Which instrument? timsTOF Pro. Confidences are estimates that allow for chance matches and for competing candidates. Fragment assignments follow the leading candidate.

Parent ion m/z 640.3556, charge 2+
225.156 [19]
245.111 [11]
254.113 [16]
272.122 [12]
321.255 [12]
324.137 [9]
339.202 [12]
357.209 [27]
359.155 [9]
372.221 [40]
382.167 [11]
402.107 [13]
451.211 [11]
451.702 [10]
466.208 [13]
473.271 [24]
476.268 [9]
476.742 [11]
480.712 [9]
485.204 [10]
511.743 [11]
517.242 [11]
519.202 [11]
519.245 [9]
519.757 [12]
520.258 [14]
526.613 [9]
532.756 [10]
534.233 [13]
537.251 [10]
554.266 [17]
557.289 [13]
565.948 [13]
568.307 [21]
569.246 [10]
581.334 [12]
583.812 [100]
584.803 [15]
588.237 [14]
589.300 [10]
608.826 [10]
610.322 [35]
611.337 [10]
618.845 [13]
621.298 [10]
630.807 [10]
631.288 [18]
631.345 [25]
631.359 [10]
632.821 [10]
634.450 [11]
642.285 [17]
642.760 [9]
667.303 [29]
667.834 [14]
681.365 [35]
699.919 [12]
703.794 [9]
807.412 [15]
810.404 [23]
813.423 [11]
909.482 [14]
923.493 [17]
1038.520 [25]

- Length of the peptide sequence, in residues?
  The peptide has 12 residues.

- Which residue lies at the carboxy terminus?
  Lysine, i.e. K.

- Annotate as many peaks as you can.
  y4 372.221, y5 +T 473.271, y6 +H 610.322, y7 +A 681.365, y8 +E 810.404, y9 +I 923.493, y10 +D 1038.520, y10++ 519.757, y11++ +K 583.812, b3 +IKD 357.209, b2-NH3 225.156, b3-H2O 339.202, b5-H2O 581.334, parent-H2O++ 631.345, y10++ isotope 520.258

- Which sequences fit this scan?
  1) IKDIEAHTPGAK	almost certain, 99%

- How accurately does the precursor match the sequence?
  Calc. m/z 640.3539, error +2.7 ppm.